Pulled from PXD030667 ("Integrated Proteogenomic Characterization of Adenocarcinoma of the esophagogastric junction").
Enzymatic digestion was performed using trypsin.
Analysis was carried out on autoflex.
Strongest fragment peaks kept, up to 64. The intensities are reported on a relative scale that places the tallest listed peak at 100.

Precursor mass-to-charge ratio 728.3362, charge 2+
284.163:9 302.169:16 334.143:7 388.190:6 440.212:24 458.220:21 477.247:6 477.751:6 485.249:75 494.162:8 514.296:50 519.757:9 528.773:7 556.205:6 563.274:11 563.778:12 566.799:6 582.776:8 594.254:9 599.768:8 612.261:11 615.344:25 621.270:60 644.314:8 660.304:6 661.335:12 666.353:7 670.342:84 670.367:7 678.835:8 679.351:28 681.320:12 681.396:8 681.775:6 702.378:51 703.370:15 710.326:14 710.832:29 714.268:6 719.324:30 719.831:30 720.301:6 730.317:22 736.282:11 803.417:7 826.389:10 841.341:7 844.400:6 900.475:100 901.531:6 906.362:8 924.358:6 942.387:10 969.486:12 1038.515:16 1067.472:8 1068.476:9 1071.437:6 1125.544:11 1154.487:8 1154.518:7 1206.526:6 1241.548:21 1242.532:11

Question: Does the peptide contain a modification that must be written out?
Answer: Yes, this peptide carries phosphorylation on S5.

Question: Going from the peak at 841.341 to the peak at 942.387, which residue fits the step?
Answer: Subtraction gives 101.046, which matches the residue mass of threonine (T) (101.048).

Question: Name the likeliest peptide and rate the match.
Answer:
1. TLSSS(+79.97)PTSTPELR, near certain, 98%

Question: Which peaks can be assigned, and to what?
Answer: 284.163 is b3-H2O | 302.169 is b3 | 458.220 is b5-H3PO4 | 485.249 is y9-H3PO4++ | 514.296 is y4 | 528.773 is y10-H3PO4++ | 556.205 is b5 | 612.261 is y11-H2O++ | 615.344 is y5 | 621.270 is y11++ | 679.351 is precursor-H3PO4++ | 702.378 is y6 | 719.324 is precursor-H2O++ | 719.831 is precursor-NH3++ | 736.282 is b7-H2O | 803.417 is y7 | 841.341 is b8 | 844.400 is b9-H3PO4 | 900.475 is y8 | 924.358 is b9-H2O | 942.387 is b9 | 969.486 is y9-H3PO4 | 1067.472 is y9 | 1068.476 is y9 isotope | 1154.518 is y10 | 1241.548 is y11

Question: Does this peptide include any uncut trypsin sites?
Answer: Zero missed sites.

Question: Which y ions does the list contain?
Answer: y4, y5, y6, y7, y8, y9, y10 and y11.

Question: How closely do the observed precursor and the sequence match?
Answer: Calculation gives m/z 728.3400, hence an error of -5.2 ppm.